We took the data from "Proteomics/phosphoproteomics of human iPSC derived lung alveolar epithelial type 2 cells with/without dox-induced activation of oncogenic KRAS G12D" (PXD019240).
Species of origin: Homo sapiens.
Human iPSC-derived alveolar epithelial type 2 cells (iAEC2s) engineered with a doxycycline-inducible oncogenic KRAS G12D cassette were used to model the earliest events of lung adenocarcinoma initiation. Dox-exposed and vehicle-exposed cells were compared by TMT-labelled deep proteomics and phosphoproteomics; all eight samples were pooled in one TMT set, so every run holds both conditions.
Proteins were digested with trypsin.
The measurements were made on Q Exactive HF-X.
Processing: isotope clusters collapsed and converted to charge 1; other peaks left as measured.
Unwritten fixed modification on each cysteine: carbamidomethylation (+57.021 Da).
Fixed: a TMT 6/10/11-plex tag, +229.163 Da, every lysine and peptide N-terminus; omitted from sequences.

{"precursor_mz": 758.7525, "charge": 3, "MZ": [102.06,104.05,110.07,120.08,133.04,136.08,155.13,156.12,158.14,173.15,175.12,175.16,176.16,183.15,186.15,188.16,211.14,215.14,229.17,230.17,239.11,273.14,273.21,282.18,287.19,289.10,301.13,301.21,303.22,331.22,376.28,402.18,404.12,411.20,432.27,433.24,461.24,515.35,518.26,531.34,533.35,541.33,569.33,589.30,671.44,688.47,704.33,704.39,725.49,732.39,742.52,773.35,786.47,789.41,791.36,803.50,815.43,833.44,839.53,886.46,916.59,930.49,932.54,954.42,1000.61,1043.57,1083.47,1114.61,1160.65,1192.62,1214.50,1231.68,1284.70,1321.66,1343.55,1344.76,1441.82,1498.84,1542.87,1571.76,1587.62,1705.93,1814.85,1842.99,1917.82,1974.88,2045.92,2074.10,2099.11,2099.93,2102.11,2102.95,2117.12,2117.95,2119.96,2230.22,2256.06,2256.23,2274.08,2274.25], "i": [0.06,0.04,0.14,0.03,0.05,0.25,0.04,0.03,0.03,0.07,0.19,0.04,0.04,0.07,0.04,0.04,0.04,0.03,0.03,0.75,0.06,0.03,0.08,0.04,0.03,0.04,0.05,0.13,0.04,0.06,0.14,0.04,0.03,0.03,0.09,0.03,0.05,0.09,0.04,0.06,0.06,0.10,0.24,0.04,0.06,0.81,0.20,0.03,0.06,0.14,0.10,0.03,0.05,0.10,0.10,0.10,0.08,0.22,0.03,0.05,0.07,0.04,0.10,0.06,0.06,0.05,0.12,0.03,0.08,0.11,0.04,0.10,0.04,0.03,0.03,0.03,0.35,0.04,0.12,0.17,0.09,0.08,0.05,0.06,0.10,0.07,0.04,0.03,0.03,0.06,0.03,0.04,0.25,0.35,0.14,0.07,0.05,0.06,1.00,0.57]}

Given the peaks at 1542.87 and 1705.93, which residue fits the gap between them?
gap=163.06; residue=tyrosine (Y); residue mass=163.06

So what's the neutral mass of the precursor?
2273.236 Da, from (m/z − 1.00728) × 3.

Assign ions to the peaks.
175.12  y1 +R
742.52  y4 +PLK
1000.61  y7 +GSN
1160.65  y8 +C
1231.68  y9 +A
1344.76  y10 +L
1441.82  y11 +P
1542.87  y12 +T
1705.93  y13 +Y
1842.99  y14 +H
331.22  b1 +T
432.27  b2 +T
569.33  b3 +H
732.39  b4 +Y
833.44  b5 +T
930.49  b6 +P
1043.57  b7 +L
1114.61  b8 +A
515.35  y2-NH3
725.49  y4-NH3
839.53  y5-NH3
815.43  b5-H2O
303.22  a1
541.33  a3
704.39  a4
2274.25  prec
282.18  internal PLA
289.10  internal ACG
402.18  internal THY
110.07  imm. H
133.04  imm. C(cam)
136.08  imm. Y
230.17  tag ion

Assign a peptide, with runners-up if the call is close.
TTHYTPLACGSNPLKR
How sure: 99%

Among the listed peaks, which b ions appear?
b1, b2, b3, b4, b5, b6, b7 and b8.

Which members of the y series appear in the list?
y1, y4, y7, y8, y9, y10, y11, y12, y13 and y14.